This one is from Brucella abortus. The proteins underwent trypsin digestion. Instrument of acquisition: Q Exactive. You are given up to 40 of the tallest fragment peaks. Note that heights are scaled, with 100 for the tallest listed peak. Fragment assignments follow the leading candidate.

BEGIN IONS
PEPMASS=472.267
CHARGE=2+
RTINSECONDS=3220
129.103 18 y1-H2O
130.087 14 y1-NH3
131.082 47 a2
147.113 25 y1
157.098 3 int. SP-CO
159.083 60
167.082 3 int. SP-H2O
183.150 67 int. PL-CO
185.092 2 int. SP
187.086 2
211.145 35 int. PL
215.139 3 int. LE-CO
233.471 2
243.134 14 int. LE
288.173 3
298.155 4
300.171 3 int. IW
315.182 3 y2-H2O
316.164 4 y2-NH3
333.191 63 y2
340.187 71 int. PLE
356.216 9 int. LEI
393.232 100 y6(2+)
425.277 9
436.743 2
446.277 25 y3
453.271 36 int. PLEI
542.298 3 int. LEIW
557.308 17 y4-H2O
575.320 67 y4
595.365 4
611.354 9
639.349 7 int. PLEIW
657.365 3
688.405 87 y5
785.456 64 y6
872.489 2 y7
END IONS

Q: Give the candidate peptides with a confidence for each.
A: ASPLEIWK
Reliability: 99%
Other candidates: none in contention